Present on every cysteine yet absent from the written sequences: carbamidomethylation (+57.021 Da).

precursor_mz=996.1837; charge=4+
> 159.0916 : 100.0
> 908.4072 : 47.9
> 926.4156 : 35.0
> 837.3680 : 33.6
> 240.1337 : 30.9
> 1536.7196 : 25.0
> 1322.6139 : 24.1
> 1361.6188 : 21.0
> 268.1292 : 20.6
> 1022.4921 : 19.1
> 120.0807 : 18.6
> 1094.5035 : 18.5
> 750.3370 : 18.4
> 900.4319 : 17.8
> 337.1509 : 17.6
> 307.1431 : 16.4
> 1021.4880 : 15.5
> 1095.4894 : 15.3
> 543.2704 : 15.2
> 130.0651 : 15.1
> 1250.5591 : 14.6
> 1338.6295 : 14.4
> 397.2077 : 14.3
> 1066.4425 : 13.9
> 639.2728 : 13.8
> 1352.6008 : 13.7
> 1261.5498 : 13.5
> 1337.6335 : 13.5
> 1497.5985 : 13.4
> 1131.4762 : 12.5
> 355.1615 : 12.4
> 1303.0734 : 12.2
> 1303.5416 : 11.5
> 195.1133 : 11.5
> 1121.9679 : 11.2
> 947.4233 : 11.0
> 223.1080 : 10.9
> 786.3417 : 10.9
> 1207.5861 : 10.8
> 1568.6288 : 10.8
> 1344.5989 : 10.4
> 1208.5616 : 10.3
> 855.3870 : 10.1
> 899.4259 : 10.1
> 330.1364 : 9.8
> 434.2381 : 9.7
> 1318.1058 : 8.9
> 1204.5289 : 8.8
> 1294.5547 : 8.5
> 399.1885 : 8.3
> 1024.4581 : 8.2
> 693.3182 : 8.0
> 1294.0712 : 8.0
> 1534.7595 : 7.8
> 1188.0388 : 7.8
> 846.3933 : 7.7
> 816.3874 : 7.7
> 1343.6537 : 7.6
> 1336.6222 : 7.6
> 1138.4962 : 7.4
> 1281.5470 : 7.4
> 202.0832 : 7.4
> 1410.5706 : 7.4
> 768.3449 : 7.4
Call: [Gln->pyro-Glu]-QQFPFHSAPALDVDWQSNNTFASCSTDMCIHVCK
Confidence: 0.90
Modified residues: cyclisation to pyroglutamate on the N-terminus
Elemental formula: C172H249N47O55S4
Calculated mass: 3980.7015 Da
Intensity explained: 51%
From protein: F-box-like/WD repeat-containing protein TBL1XR1 (Tbl1xr1, Q8BHJ5)
Location: 302-335
Species: Mus musculus
Observed mass: 3980.706 Da
Residues whose order the peaks leave open: Q1-H6, P9-A10, V13-D14, W15-Q16, S17-F21, C24-D27, C29-I30, H31-V32, C33-K34
Peaks accounted for: y2 307.1431 | y4 543.2704 | y6 816.3874 | y7 947.4233 | y11 1410.5706 | y12 1497.5985 | y13 1568.6288 | y18++ 1066.4425 | b6 768.3449 | b7 855.3870 | b8 926.4156 | b10 1094.5035 | b11 1207.5861 | b12 1322.6139 | b14 1536.7196 | b6-H2O 750.3370 | b7-H2O 837.3680 | b8-H2O 908.4072 | internal SN 202.0832 | internal APA 240.1337 | internal PALD 397.2077 | imm. F 120.0807 | imm. W 159.0916

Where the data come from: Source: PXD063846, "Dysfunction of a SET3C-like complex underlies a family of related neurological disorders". The sample originates from Mus musculus. Recorded for this sample: strain: Flp-In T-REx 293; material: cells; genotype: TBLR1 knockout; treatment: bait: wild-type TBLR1-mCherry. The proteins underwent trypsin digestion. Fragmentation | HCD.